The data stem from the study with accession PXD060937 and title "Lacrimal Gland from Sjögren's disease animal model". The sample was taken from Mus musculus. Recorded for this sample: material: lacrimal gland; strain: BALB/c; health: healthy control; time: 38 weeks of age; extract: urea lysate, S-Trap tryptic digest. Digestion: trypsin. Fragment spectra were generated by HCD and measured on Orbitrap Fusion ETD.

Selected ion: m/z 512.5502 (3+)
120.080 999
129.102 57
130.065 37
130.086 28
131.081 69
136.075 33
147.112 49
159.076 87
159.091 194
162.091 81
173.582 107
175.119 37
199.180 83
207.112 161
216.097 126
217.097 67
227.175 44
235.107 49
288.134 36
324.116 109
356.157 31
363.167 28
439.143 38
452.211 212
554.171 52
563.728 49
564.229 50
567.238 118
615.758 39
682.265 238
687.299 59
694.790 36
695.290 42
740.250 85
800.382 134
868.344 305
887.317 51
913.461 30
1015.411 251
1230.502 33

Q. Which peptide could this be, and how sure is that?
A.
#1 FSASQFWDDC(mmts)RK | almost certain

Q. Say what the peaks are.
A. imm(F) (120.080), y(6) (868.344), y(7) (1015.411), y(5) (682.265), y(3) (452.211), imm(W) (159.091), a(2) (207.112), int. SQ (216.097), y(4) (567.238), int. SA (159.076), int. SA-CO (131.081), b(2)-H2O (217.097), y(1)-H2O (129.102), y(8)-NH3(2+) M+1 (564.229), y(8)-NH3(2+) (563.728), b(2) (235.107), y(1) (147.112), y(11)(2+) M+1 (695.290), y(9)(2+) (615.758), b(3)-H2O (288.134), y(11)(2+) (694.790), y(9) (1230.502), int. SQF (363.167), y(1)-NH3 (130.086)

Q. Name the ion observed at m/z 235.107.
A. That peak, m/z 235.107, is b(2): the first 2 residues (FS), charge 1+.

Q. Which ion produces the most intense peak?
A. The peak at m/z 120.080 is the ion imm(F), which here means the immonium ion of phenylalanine.

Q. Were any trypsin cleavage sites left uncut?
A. Yes, 1; the enzyme did not cut after R11.

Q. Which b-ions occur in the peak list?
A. b2.